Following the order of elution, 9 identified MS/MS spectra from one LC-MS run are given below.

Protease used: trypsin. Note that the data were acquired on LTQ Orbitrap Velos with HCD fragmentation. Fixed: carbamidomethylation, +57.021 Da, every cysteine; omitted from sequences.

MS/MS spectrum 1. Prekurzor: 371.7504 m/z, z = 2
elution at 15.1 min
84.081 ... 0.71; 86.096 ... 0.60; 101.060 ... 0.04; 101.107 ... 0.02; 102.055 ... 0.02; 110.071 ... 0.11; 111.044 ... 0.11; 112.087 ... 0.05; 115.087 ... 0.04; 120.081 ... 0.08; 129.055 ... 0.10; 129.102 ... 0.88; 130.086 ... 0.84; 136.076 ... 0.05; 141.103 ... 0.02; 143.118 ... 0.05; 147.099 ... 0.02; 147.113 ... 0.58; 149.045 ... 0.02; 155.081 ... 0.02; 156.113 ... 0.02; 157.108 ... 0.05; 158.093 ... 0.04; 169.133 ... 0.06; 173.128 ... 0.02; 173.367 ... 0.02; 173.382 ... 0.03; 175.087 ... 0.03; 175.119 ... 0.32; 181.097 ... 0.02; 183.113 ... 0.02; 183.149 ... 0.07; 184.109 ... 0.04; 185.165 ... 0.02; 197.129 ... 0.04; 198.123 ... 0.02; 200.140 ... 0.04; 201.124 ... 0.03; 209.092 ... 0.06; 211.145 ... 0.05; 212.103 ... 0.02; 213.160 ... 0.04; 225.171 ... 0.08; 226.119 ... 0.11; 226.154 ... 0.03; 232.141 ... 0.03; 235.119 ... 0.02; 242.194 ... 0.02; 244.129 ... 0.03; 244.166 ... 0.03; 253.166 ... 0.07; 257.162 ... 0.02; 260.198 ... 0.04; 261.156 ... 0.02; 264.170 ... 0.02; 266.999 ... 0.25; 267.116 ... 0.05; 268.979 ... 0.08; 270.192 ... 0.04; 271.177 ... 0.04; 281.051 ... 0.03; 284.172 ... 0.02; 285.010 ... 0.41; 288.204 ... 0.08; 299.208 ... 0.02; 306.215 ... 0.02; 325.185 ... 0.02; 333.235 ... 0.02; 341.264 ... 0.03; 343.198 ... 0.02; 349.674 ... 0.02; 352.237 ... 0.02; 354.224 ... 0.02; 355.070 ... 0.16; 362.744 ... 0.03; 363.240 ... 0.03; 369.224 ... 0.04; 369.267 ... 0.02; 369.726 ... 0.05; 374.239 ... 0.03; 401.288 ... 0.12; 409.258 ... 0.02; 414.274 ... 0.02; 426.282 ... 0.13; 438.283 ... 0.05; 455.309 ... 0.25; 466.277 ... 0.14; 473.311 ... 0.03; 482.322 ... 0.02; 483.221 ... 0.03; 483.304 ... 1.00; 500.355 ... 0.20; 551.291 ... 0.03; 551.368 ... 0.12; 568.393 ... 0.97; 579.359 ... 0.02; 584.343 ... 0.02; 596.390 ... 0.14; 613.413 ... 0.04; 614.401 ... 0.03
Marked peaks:
  483.30 b5
  568.39 a6
  129.10 y1-H2O
  130.09 y1-NH3
  84.08 imm(K-NH3)
  86.10 imm(L/I)
  147.11 y1
  455.31 a5
  466.28 b5-NH3
  596.39 b6
  426.28 b4
  253.17 b2-NH3
  112.09 imm(R-NH3)
  260.20 y2
  270.19 b2
  374.24 y4
  341.26 a3
  363.24 precursor-NH3^2
  362.74 precursor-H2O^2
  473.31 y5
  369.27 b3
  101.11 imm(K)
  352.24 b3-NH3
  409.26 b4-NH3
  579.36 b6-NH3
  299.21 y3-H2O
  242.19 a2
Top hit: RLVGGIK
ID confidence: 95%
Mods: none
Precursor mass error: +0.2 ppm
Matched intensity: 62%
Residues whose order the peaks leave open: R1-L2

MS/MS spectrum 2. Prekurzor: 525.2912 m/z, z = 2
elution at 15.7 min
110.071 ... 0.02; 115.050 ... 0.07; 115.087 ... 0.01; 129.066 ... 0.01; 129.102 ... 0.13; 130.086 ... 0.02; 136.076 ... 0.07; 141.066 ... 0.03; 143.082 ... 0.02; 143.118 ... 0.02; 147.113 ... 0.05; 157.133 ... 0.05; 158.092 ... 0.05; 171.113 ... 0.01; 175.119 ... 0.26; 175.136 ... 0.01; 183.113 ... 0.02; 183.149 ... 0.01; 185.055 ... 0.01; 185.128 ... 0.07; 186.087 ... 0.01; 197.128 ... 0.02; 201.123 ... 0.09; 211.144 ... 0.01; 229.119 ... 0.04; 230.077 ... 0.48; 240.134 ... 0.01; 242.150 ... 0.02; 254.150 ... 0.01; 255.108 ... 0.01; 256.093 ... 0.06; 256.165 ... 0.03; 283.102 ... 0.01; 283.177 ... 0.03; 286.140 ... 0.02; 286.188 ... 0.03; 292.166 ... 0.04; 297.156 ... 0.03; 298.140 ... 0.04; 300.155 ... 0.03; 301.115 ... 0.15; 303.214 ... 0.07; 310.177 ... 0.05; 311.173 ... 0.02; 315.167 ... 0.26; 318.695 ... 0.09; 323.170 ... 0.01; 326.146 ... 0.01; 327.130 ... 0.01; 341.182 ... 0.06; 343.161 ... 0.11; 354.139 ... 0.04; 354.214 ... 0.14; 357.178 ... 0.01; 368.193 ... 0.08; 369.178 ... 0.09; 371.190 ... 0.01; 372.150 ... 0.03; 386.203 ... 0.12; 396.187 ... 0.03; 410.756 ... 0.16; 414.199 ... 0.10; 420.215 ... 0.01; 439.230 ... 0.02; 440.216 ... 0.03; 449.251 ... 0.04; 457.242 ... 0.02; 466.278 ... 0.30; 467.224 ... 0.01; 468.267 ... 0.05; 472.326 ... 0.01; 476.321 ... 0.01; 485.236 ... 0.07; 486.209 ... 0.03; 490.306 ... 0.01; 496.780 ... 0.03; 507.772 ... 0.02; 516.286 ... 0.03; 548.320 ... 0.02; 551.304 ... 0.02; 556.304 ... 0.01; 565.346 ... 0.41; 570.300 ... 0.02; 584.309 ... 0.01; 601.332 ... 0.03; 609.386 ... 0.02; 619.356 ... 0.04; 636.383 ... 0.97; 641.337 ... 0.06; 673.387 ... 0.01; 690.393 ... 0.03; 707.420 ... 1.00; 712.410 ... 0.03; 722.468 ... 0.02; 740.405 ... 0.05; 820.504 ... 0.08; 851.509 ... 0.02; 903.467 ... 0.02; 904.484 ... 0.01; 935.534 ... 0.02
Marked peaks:
  707.42 y6
  636.38 y5
  230.08 b3
  565.35 y4
  466.28 y3
  175.12 y1
  315.17 a4
  410.76 y7^2
  354.21 y6^2
  386.20 a5
  343.16 b4
  414.20 b5
  201.12 int(DL-CO)
  318.70 y5^2
  820.50 y7
  185.13 int(LA)
  303.21 y2
  136.08 imm(Y)
  485.24 b6
  115.05 b2
  158.09 y1-NH3
  468.27 y8^2
  157.13 int(LA-CO)
  292.17 int(YK)
  619.36 y5-NH3
  229.12 int(DL)
  449.25 y3-NH3
  690.39 y6-NH3
  396.19 b5-H2O
  496.78 y9^2
  300.16 int(DLA)
  286.19 y2-NH3
  516.29 precursor-H2O^2
  256.17 int(LAA)
  457.24 a6
  242.15 int(AAV)
  286.14 int(GDL)
  935.53 y8
  143.12 int(AV-CO)
  143.08 int(AA)
  548.32 y4-NH3
  584.31 b7
  371.19 int(DLAA)
  171.11 int(AV)
  115.09 int(AA-CO)
  467.22 b6-H2O
  357.18 int(GDLA)
Top hit: GGDLAAVYKR
ID confidence: 99%
Mods: none
Precursor mass error: +1.2 ppm
Matched intensity: 78%
Residues whose order the peaks leave open: none

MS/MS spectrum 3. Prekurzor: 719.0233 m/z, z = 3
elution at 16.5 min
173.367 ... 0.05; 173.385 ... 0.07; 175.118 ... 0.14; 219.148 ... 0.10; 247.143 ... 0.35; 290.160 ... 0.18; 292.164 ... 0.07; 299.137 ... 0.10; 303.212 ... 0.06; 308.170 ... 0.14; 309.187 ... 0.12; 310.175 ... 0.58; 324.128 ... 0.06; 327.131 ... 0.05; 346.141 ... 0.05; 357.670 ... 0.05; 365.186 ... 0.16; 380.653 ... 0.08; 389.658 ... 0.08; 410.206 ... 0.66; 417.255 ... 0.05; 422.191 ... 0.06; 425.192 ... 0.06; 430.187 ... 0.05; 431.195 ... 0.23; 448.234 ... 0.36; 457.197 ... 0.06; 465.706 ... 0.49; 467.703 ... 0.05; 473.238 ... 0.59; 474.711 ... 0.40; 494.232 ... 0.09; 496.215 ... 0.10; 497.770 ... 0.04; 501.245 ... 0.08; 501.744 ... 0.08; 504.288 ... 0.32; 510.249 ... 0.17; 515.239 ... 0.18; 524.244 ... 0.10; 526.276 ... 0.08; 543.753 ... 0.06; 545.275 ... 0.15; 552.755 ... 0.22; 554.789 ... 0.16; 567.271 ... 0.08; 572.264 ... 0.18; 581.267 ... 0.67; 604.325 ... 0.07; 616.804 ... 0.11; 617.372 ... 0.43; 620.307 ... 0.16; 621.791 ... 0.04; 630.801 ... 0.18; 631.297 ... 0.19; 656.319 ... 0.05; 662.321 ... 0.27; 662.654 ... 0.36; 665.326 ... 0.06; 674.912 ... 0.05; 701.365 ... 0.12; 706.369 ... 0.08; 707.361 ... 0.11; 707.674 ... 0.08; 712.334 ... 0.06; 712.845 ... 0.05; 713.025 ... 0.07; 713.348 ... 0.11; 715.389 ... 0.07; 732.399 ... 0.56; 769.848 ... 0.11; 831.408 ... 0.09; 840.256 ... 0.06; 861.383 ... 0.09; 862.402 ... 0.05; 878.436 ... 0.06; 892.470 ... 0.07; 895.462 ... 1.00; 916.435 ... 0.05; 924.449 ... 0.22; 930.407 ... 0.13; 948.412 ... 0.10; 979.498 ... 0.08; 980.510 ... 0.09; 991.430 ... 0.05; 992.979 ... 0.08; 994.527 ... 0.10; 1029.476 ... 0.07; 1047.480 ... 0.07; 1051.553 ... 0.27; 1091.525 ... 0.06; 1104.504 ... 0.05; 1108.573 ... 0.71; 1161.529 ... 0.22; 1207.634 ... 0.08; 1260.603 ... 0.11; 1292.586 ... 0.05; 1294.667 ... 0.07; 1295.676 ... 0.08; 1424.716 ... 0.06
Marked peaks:
  895.46 y7
  1108.57 y10
  581.27 b12^2
  732.40 y6
  465.71 b9-H2O^2
  617.37 y5
  474.71 b9^2
  662.65 y18^3+i
  448.23 y7^2
  504.29 y4
  662.32 y18^3
  1051.55 y9
  431.20 b8^2
  552.76 b11^2
  924.45 y17^2
  1161.53 b12
  631.30 b6
  572.26 b12-H2O^2
  515.24 b10-H2O^2
  290.16 b3-H2O
  630.80 b13^2
  554.79 y10^2
  365.19 b4
  308.17 b3
  175.12 y1
  930.41 b9-H2O
  309.19 y5^2
  1260.60 b13
  713.35 precursor-NH3^3
  769.85 b15^2
  948.41 b9
  994.53 y8
  524.24 b10^2
  831.41 y15^2
  494.23 b5
  861.38 b8
  526.28 y9^2
  992.98 y18^2
  1295.68 y12+i
  1207.63 y11
  1047.48 b10
  1294.67 y12
  604.33 y11^2
  1029.48 b10-H2O
  713.03 precursor-H2O^3
  878.44 y7-NH3
  712.33 b14^2
  422.19 b8-H2O^2
  543.75 b11-H2O^2
  303.21 y2
  324.13 int(HGE)
  357.67 b7-H2O^2
  417.26 y3
  1104.50 b11
  497.77 y8^2
  621.79 b13-H2O^2
Top hit: GIHGEHTESVGGVYDISNKR
ID confidence: 99%
Mods: none
Precursor mass error: +1.2 ppm
Matched intensity: 67%
Residues whose order the peaks leave open: G1-I2, T7-E8

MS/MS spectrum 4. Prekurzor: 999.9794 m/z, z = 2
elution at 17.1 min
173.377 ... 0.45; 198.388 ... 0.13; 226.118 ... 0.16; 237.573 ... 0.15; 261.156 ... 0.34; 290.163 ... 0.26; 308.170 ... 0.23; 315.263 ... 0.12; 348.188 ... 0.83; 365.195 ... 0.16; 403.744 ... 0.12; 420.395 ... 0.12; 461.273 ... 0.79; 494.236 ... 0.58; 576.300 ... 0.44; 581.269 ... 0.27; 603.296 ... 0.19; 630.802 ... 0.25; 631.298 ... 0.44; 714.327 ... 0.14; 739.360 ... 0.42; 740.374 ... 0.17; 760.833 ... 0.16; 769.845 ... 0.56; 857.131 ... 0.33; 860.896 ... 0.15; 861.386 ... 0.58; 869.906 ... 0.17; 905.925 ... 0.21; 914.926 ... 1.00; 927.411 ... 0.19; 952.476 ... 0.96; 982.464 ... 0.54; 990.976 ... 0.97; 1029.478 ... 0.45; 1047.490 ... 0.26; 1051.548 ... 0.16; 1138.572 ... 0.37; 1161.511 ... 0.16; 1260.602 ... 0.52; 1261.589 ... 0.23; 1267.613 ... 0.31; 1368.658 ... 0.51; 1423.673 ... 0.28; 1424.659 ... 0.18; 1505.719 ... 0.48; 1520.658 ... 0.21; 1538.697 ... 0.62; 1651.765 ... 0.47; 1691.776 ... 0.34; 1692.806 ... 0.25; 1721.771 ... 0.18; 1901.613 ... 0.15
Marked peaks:
  914.93 y17^2
  990.98 precursor-H2O^2
  952.48 y9
  348.19 y3
  461.27 y4
  1538.70 b15
  494.24 b5
  861.39 b8
  769.85 b15^2
  1260.60 b13
  1368.66 y13
  1505.72 y14
  1651.77 b16
  1029.48 b10-H2O
  576.30 y5
  631.30 b6
  739.36 y6
  1138.57 y11
  261.16 y2
  1691.78 y16
  1267.61 y12
  1423.67 b14
  581.27 b12^2
  1047.49 b10
  290.16 b3-H2O
  630.80 b13^2
  308.17 b3
  1520.66 b15-H2O
  905.93 y17-H2O^2
  869.91 b17^2
  1161.51 b12
  1051.55 y10
  365.20 b4
  760.83 b15-H2O^2
  860.90 b17-H2O^2
  714.33 b7-H2O
Top hit: GIHGEHTESVGGVYDISNK
ID confidence: 99%
Mods: none
Precursor mass error: -0.0 ppm
Matched intensity: 80%
Residues whose order the peaks leave open: G1-I2, N18-K19

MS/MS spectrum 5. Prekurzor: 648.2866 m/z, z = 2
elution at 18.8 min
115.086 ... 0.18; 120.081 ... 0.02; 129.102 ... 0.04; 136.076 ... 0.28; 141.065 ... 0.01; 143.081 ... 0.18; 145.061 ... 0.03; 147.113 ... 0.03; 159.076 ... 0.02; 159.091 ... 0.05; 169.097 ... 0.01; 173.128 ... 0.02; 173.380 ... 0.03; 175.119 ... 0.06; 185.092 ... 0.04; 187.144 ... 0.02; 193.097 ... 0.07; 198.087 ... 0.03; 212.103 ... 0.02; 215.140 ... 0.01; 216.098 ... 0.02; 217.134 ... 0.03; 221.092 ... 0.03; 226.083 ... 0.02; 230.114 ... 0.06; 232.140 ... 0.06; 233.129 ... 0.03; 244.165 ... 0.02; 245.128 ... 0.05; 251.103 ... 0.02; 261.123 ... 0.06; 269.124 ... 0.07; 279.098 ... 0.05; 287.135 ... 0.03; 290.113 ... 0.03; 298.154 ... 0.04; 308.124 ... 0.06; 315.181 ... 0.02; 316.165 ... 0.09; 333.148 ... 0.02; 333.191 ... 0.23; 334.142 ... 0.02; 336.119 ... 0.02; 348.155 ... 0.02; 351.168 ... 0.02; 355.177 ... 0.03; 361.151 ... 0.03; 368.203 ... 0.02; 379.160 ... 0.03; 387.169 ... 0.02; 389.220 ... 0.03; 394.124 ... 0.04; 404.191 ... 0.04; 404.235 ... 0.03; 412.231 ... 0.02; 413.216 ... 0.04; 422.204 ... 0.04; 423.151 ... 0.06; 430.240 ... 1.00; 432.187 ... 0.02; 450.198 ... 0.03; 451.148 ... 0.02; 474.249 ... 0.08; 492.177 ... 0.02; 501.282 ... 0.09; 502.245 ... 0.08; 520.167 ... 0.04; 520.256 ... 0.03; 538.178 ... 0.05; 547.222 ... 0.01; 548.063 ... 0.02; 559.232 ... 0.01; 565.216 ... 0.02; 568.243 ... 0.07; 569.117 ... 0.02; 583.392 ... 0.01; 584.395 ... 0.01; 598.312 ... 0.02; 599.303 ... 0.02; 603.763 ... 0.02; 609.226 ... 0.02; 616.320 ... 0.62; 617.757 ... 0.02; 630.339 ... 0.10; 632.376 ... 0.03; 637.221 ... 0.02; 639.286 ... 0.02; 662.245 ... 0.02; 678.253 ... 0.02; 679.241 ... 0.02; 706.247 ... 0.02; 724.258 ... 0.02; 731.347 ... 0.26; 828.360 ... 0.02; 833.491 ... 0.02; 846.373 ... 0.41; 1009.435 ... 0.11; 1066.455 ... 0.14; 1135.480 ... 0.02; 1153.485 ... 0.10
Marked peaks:
  430.24 y4
  616.32 y5
  846.37 y7
  136.08 imm(Y)
  731.35 y6
  333.19 y3
  143.08 b2
  115.09 a2
  1066.46 y9
  1009.44 y8
  1153.49 y10
  316.17 y3-NH3
  193.10 int(GY-CO)
  269.12 b4-H2O
  568.24 y10-H2O^2
  175.12 y1
  423.15 int(SGYD)
  232.14 y2
  308.12 int(SGY)
  230.11 b3
  159.09 imm(W)
  279.10 int(YD)
  394.12 int(YDD)
  413.22 y4-NH3
  422.20 a5
  221.09 int(GY)
  379.16 int(ASGY)
  145.06 int(SG)
  290.11 int(SGY-H2O)
  198.09 int(ASG-H2O)
  287.14 b4
  450.20 b5
  159.08 int(AS)
  432.19 b5-H2O
  662.25 b7-H2O
  412.23 y4-H2O
  216.10 int(ASG)
  598.31 y5-H2O
  315.18 y3-H2O
  451.15 int(GYDD)
  212.10 b3-H2O
  828.36 y7-H2O
  639.29 precursor-H2O^2
  603.76 y11-H2O^2
  1135.48 y10-H2O
  336.12 int(GYD)
  251.10 int(YD-CO)
  141.07 int(AS-H2O)
Top hit: AASGYDDWPTGR
ID confidence: 99%
Mods: none
Precursor mass error: +0.6 ppm
Matched intensity: 76%
Residues whose order the peaks leave open: none

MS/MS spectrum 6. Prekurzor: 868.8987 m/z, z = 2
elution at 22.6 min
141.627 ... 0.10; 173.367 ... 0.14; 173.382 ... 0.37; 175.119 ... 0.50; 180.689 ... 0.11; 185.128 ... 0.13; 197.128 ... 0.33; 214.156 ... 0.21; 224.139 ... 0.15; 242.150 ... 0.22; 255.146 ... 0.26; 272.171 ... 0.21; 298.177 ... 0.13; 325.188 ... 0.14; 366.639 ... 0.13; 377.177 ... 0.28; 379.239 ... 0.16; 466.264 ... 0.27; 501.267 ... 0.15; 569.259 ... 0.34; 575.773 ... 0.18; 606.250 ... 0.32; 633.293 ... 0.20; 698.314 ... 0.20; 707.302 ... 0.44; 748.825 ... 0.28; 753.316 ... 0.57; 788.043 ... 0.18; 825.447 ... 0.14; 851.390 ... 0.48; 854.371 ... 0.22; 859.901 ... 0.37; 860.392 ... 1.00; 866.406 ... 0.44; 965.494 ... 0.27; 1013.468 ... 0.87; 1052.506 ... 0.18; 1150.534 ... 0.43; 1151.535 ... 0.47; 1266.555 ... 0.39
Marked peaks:
  860.39 precursor-NH3^2
  1013.47 y8
  753.32 y6
  175.12 y1
  1151.54 y9+i
  866.41 y7
  707.30 b6-NH3
  1150.53 y9
  859.90 precursor-H2O^2
  569.26 b5-H2O
  606.25 y5
  377.18 y3
  854.37 b7-NH3
  242.15 b2
  214.16 a2
  633.29 y10^2
  575.77 y9^2
  224.14 b2-H2O
  325.19 b3-H2O
Top hit: QLTEDHFLFNDSDR
ID confidence: 99%
Mods: none
Precursor mass error: +1.5 ppm
Matched intensity: 61%
Residues whose order the peaks leave open: Q1-L2, T3-E4, N10-D11, S12-D13

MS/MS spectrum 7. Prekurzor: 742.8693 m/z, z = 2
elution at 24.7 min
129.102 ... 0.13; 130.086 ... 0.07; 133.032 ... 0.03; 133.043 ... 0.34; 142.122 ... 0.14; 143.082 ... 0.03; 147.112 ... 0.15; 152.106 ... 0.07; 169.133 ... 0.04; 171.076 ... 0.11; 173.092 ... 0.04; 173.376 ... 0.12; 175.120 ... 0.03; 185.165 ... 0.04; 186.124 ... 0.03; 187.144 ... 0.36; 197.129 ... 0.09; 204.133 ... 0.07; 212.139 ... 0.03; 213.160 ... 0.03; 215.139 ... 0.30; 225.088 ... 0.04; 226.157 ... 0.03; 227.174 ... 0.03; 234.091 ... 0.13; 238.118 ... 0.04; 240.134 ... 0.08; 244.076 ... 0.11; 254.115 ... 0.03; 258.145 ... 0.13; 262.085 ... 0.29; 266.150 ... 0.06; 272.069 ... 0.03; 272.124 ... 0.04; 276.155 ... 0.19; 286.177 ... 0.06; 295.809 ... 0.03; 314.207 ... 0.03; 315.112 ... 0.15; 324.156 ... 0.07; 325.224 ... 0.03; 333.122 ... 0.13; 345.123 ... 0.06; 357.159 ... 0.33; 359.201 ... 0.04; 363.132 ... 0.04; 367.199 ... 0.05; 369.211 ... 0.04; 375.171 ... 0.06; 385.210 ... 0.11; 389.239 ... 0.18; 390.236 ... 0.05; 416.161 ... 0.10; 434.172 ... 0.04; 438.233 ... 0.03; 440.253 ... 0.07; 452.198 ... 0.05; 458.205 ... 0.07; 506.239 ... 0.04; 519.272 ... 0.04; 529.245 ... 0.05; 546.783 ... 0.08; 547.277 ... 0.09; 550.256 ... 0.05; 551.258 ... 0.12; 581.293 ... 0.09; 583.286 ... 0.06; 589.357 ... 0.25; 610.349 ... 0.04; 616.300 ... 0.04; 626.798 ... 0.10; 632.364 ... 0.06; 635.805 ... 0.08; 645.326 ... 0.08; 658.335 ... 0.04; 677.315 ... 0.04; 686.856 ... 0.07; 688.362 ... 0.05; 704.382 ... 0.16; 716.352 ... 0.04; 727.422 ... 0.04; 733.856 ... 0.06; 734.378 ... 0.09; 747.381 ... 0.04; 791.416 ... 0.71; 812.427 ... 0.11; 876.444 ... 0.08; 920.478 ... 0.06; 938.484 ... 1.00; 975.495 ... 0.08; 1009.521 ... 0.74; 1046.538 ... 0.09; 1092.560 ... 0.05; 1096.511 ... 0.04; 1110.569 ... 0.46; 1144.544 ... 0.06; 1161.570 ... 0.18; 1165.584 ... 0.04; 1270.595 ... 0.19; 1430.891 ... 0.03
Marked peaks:
  938.48 y8
  1009.52 y9
  791.42 y7
  1110.57 y10
  187.14 a2
  133.04 imm(C(cam))
  357.16 b3-H2O
  215.14 b2
  262.09 int(TC)
  589.36 y5
  1270.60 y11
  276.16 y2
  389.24 y3
  704.38 y6
  315.11 int(CTA-H2O)
  147.11 y1
  258.15 y2-H2O
  333.12 int(CTA)
  129.10 y1-H2O
  234.09 int(TC-CO)
  244.08 int(TC-H2O)
  626.80 y11-H2O^2
  547.28 y10-NH3^2
  197.13 b2-H2O
  546.78 y10-H2O^2
  635.81 y11^2
  130.09 y1-NH3
  458.21 b4-H2O
  920.48 y8-H2O
  345.12 int(TCT-H2O)
  375.17 b3
  733.86 precursor-H2O^2
  1092.56 y10-H2O
  529.25 b5-H2O
  434.17 int(TCTA)
  363.13 int(TCT)
  677.32 y12-H2O^2
  1096.51 b10
  173.09 int(TA)
  314.21 int(SLI)
  227.17 int(LI)
Top hit: LTCTAFSDSLIEK
ID confidence: 99%
Mods: only the fixed ones
Precursor mass error: +0.8 ppm
Matched intensity: 68%
Residues whose order the peaks leave open: L1-T2, S9-L10

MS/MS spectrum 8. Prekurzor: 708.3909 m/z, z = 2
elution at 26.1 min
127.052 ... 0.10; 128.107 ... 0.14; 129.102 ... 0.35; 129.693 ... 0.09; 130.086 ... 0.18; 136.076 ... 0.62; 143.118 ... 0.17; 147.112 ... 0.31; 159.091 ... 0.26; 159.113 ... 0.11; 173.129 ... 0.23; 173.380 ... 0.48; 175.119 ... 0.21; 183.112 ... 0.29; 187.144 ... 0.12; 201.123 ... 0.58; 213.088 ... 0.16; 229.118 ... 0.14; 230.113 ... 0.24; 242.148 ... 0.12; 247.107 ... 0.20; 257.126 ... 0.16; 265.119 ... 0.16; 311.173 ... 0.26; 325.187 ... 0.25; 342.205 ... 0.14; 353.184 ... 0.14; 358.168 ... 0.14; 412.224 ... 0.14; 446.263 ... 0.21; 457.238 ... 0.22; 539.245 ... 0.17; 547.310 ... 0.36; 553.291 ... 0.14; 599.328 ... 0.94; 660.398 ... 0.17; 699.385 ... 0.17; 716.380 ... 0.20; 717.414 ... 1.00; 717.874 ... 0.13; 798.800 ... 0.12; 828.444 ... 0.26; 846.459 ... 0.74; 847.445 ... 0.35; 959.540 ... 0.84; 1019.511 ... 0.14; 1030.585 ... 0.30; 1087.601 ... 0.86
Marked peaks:
  717.41 y7
  599.33 y12-H2O^2
  1087.60 y11
  959.54 y9
  846.46 y8
  201.12 b2
  547.31 y5
  129.10 y1-H2O
  147.11 y1
  1030.59 y10
  183.11 b2-H2O
  311.17 b3-H2O
  828.44 y8-H2O
  230.11 int(TQ)
  173.13 a2
  457.24 b5
  446.26 y4
  130.09 y1-NH3
  699.39 precursor-H2O^2
  660.40 y6
  257.13 int(QGA)
  553.29 b6-NH3
  242.15 int(GAL)
Top hit: VTQGALEGLTGELK
ID confidence: 99%
Mods: none
Precursor mass error: +0.3 ppm
Matched intensity: 65%
Residues whose order the peaks leave open: V1-T2, G11-L13

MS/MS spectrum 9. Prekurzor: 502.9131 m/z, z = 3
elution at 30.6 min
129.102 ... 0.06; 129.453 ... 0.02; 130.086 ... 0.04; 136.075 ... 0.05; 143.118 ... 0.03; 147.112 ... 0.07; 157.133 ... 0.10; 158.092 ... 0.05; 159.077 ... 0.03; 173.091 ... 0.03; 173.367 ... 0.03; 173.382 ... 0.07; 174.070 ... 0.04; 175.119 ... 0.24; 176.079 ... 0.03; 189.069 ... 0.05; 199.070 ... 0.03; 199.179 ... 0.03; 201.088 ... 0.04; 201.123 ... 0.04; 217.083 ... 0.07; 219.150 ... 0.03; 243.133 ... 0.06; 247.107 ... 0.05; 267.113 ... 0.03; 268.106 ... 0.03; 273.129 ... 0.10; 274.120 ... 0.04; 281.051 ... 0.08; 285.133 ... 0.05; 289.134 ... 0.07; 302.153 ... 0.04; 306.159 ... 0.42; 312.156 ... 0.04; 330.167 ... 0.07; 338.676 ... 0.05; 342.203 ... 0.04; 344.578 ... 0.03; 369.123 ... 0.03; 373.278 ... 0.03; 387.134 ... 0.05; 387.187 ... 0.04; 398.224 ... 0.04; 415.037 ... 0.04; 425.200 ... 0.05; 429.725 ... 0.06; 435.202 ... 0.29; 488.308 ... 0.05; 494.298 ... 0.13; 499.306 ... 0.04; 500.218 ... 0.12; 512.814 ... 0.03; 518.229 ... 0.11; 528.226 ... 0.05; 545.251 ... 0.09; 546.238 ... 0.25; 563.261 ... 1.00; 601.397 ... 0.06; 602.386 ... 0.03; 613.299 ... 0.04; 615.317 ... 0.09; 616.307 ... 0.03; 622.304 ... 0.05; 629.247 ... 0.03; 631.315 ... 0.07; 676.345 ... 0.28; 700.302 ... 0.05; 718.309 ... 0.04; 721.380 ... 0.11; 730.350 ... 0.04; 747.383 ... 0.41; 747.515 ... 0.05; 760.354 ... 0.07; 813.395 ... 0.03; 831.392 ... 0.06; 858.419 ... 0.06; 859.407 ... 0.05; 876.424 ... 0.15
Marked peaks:
  563.26 y4
  306.16 y2
  747.38 y6
  435.20 y3
  676.35 y5
  546.24 y4-NH3
  175.12 y1
  876.42 y7
  500.22 b5-H2O
  518.23 b5
  273.13 y4-H2O^2
  545.25 y4-H2O
  760.35 b7
  289.13 y2-NH3
  217.08 int(SE)
  631.32 b6
  330.17 int(LSE)
  858.42 y7-H2O
  831.39 b8
  243.13 int(EI)
  158.09 y1-NH3
  189.07 b2
  338.68 y5^2
  613.30 b6-H2O
  387.19 int(GLSE)
  201.12 int(LS)
  312.16 int(LSE-H2O)
  201.09 int(EA)
  730.35 y6-NH3
  302.15 b3
  173.09 int(EA-CO)
  199.07 int(SE-H2O)
Top hit: MGLSEIEAIQEMR
ID confidence: 99%
Mods: none
Precursor mass error: -2.9 ppm
Matched intensity: 67%
Residues whose order the peaks leave open: M1-G2, S4-E5